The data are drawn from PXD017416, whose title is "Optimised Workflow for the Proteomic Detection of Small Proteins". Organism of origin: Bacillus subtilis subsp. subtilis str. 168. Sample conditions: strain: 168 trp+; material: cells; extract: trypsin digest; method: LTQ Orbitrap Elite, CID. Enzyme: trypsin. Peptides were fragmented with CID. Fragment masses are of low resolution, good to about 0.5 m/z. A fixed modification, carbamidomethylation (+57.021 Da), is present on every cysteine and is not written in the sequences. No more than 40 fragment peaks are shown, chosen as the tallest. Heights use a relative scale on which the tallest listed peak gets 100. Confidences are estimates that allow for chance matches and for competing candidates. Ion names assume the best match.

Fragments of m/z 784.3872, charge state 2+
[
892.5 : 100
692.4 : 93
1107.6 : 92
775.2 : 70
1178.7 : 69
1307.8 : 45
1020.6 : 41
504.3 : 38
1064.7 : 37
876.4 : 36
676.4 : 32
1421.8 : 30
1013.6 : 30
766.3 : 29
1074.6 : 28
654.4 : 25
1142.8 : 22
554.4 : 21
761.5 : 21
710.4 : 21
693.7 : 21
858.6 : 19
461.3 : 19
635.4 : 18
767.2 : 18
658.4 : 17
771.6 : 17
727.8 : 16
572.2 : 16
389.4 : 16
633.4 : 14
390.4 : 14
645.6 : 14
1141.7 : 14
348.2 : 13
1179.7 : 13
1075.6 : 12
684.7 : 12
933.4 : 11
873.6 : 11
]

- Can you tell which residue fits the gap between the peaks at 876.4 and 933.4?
  The two peaks differ by 57.0; this matches glycine (G), residue mass 57.0.

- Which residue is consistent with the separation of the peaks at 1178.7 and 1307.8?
  The difference is 129.1, which corresponds to glutamate (E), residue mass 129.0.

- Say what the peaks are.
  389.4 y3 | 461.3 b4 | 504.3 y4 | 554.4 y10^2 | 635.4 y5 | 645.6 y12-18^2 | 654.4 y12^2 | 658.4 b6-18 | 676.4 b6 | 692.4 y6 | 727.8 y13^2 | 761.5 a7 or y7-18 | 775.2 prec-18^2 | 858.6 b8-18 | 876.4 b8 | 892.5 y8 | 933.4 b9 | 1020.6 y9 | 1064.7 b10 | 1107.6 y10 | 1178.7 y11 | 1307.8 y12 | 1421.8 b13

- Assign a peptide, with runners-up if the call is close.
  LFEASQLSGMDELK - 0.99

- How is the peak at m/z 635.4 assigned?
  m/z 635.4 is identified as y5, representing the last 5 residues (MDELK), charge 1+.